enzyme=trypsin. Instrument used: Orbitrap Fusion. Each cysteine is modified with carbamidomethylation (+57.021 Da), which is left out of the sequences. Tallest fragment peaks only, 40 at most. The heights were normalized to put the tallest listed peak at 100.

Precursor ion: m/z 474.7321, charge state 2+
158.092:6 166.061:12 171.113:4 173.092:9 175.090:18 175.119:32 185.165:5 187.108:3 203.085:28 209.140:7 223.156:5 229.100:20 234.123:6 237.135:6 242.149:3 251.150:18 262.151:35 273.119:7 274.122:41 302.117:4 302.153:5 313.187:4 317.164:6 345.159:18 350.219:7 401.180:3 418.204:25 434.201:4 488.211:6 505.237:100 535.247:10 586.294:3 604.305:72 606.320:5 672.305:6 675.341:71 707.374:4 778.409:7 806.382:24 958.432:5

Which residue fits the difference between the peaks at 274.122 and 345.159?
A gap of 71.037 fits alanine (A), residue mass 71.037.

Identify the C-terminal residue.
Arginine (R).

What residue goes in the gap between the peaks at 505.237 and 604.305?
Gap: 99.068 | Match: valine (V) | Residue mass: 99.068

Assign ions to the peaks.
175.119 is y1 +R | 418.204 is y4 +GAD | 505.237 is y5 +S | 604.305 is y6 +V | 675.341 is y7 +A | 806.382 is y8 +M | 274.122 is b3 +AAM | 345.159 is b4 +A | 158.092 is y1-NH3 | 273.119 is y2-NH3 | 401.180 is y4-NH3 | 488.211 is y5-NH3 | 586.294 is y6-H2O | 317.164 is a4 | 171.113 is int(AV) | 175.090 is int(AM-CO) | 187.108 is int(VS) | 203.085 is int(AM) | 302.153 is int(MAV)

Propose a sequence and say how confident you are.
AAMAVSGADR - very strong

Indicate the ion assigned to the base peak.
The ion observed at m/z 505.237 is y5. It represents the last 5 residues (SGADR), charge 1+.

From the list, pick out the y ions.
y1, y4, y5, y6, y7 and y8.